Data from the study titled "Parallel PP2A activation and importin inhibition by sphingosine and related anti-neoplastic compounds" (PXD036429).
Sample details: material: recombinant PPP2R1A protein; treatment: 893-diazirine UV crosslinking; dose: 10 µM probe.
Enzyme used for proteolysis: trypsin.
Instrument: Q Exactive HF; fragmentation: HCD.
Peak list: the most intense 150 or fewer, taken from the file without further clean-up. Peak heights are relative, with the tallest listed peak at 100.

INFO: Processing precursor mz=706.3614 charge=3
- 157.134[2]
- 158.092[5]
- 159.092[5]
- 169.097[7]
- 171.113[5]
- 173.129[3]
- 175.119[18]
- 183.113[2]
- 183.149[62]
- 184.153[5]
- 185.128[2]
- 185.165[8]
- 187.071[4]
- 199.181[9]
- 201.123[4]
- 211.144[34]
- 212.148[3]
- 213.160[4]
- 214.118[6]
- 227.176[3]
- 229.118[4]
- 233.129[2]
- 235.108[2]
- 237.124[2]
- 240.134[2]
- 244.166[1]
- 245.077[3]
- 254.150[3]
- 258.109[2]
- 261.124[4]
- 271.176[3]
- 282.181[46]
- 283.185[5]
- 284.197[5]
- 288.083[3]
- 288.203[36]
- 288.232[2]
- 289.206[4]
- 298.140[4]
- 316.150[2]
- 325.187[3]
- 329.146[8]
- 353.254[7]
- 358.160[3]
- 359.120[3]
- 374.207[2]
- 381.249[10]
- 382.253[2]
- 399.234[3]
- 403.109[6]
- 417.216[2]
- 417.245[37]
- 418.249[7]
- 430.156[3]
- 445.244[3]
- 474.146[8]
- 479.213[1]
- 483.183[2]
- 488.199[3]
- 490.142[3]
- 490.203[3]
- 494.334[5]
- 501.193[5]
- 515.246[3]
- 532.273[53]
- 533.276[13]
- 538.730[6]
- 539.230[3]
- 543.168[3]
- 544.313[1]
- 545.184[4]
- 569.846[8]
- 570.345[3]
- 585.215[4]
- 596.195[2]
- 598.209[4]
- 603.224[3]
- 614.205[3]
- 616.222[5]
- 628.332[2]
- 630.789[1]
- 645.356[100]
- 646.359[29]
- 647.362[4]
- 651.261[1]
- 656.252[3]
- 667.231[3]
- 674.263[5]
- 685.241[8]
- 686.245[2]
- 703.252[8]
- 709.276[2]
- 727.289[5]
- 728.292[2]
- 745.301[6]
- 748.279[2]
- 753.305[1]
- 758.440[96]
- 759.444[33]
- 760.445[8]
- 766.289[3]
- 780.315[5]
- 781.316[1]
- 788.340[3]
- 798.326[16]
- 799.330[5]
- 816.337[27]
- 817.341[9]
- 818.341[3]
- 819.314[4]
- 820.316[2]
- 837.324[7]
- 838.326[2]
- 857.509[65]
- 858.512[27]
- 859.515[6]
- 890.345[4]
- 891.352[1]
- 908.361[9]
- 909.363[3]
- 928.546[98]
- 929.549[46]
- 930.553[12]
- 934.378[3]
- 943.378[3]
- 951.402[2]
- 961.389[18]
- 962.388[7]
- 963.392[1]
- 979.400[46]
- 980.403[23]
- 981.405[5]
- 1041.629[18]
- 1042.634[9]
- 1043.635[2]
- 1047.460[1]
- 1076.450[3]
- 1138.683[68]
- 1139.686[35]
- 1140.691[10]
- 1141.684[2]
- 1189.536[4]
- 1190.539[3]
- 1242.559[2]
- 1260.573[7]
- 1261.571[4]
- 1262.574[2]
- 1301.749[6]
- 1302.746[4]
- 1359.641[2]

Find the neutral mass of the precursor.
Neutral mass: 2116.062 Da; formula: (m/z − 1.00728) × 3.

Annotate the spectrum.
157.134 -> int. IA-28 | 158.092 -> y1-17 | 171.113 -> int. AV | 173.129 -> int. SL-28 | 175.119 -> y1 | 183.113 -> int. SL-18 | 183.149 -> int. PI-28 | 184.153 -> int. PI-28 iso1 | 185.128 -> int. IA | 185.165 -> int. VL-28 | 187.071 -> int. AD | 199.181 -> int. LI-28 | 201.123 -> int. SL | 211.144 -> int. PI | 212.148 -> int. PI iso1 | 213.160 -> int. VL | 214.118 -> b3 | 227.176 -> int. LI | 229.118 -> int. ID | 233.129 -> int. YP-28 | 245.077 -> int. DE | 258.109 -> int. AAD | 261.124 -> int. YP | 271.176 -> y2-17 | 282.181 -> int. PIA | 283.185 -> int. PIA iso1 | 284.197 -> int. IAV | 288.083 -> int. DGD | 288.203 -> y2 | 289.206 -> y2 iso1 | 298.140 -> int. DSL-18 | 316.150 -> int. DSL | 329.146 -> b4 | 358.160 -> int. IDE | 359.120 -> int. ADGD | 374.207 -> int. LYP | 381.249 -> int. PIAV | 382.253 -> int. PIAV iso1 | 399.234 -> y3-18 | 403.109 -> int. DGDD | 417.245 -> y3 | 418.249 -> y3 iso1 | 445.244 -> int. YPIA | 479.213 -> int. DSLY | 483.183 -> b6-18 | 494.334 -> int. PIAVL | 501.193 -> b6 | 515.246 -> y4-17 | 532.273 -> y4 | 533.276 -> y4 iso1 | 569.846 -> y10^2+ | 570.345 -> y10^2+ iso1 | 598.209 -> b7-18 | 616.222 -> b7 | 628.332 -> y5-17 | 645.356 -> y5 | 646.359 -> y5 iso1 | 647.362 -> y5 iso2 | 685.241 -> b8-18 | 686.245 -> b8-18 iso1 | 703.252 -> b8 | 758.440 -> y6 | 759.444 -> y6 iso1 | 760.445 -> y6 iso2 | 788.340 -> a9 | 798.326 -> b9-18 | 799.330 -> b9-18 iso1 | 816.337 -> b9 | 817.341 -> b9 iso1 | 818.341 -> b9 iso2 | 857.509 -> y7 | 858.512 -> y7 iso1 | 859.515 -> y7 iso2 | 928.546 -> y8 | 929.549 -> y8 iso1 | 930.553 -> y8 iso2 | 951.402 -> a10 | 961.389 -> b10-18 | 962.388 -> b10-18 iso1 | 963.392 -> b10-18 iso2 | 979.400 -> b10 | 980.403 -> b10 iso1 | 981.405 -> b10 iso2 | 1041.629 -> y9 | 1042.634 -> y9 iso1 | 1043.635 -> y9 iso2 | 1076.450 -> b11 | 1138.683 -> y10 | 1139.686 -> y10 iso1 | 1140.691 -> y10 iso2 | 1189.536 -> b12 | 1190.539 -> b12 iso1 | 1242.559 -> b13-18 | 1260.573 -> b13 | 1261.571 -> b13 iso1 | 1262.574 -> b13 iso2 | 1301.749 -> y11 | 1302.746 -> y11 iso1 | 1359.641 -> b14

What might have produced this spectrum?
AAADGDDSLYPIAVLIDELR, almost certain

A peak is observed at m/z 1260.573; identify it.
m/z 1260.573 represents b13, namely the first 13 residues (AAADGDDSLYPIA), charge 1+.

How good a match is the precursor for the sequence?
The mass error is -3.0 ppm, as the calculated m/z is 706.3635.

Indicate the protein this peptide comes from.
Serine/threonine-protein phosphatase 2A 65 kDa regulatory subunit A alpha isoform (Ppp2r1a, Q76MZ3), residues 2 to 21.

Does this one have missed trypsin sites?
No, none.